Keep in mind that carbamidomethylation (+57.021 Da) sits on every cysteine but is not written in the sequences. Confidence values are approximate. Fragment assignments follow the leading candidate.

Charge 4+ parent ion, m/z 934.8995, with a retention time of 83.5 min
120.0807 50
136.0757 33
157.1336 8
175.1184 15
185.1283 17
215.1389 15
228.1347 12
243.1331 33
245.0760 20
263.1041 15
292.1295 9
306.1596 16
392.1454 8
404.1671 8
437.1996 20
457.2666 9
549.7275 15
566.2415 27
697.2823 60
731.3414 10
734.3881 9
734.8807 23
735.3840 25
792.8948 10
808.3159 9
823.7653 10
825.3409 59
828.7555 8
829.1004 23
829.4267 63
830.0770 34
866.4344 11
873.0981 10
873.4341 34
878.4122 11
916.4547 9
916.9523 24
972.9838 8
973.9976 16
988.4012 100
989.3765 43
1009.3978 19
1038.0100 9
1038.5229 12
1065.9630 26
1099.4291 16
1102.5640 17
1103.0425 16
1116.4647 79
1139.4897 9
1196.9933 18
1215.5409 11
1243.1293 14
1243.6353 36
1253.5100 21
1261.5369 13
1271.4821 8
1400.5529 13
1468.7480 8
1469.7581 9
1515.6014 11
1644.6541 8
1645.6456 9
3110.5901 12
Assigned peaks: [(175.1184, "y1 +R"), (306.1596, "y2 +M"), (437.1996, "y3 +M"), (566.2415, "y4 +E"), (697.2823, "y5 +M"), (825.3409, "y6 +Q"), (988.4012, "y7 +Y"), (1116.4647, "y8 +Q"), (1215.5409, "y9 +V"), (243.1331, "b2 +LE"), (457.2666, "b4 +IT"), (731.3414, "b6 +NC"), (878.4122, "b7 +F"), (1065.9630, "b18²⁺"), (1139.4897, "b19²⁺ +F"), (1196.9933, "b20²⁺ +D"), (1261.5369, "b21²⁺ +E"), (808.3159, "y6-NH3"), (404.1671, "y6-H2O²⁺"), (1099.4291, "y8-NH3"), (549.7275, "y8-H2O²⁺"), (215.1389, "a2"), (228.1347, "VQ internal"), (245.0760, "ED internal"), (263.1041, "DF internal"), (292.1295, "QY internal"), (392.1454, "FDE internal"), (120.0807, "imm(F)"), (136.0757, "imm(Y)")]
Call: LEITNCFPFPQHTEDDADFDEVQYQMEMMR
How sure: confident, 99%
Modifications: only the fixed ones
Chemical formula: C161H234N40O55S4
Monoisotopic mass: 3735.5626 Da
Precursor error: +1.7 ppm
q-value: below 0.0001
Measured neutral mass: 3735.569 Da

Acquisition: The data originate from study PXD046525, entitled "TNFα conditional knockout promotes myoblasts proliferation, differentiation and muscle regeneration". The material is from Mus musculus. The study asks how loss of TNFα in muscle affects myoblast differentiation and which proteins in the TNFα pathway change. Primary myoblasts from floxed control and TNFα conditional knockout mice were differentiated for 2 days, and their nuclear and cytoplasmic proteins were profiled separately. Sample conditions: material: primary myoblasts; genotype: floxed control (Tnf flox); time: 2 days differentiation; extract: cytoplasmic protein fraction. Proteins were subjected to digestion with trypsin. Fragmentation was carried out by HCD, with Orbitrap Exploris 480 as the instrument.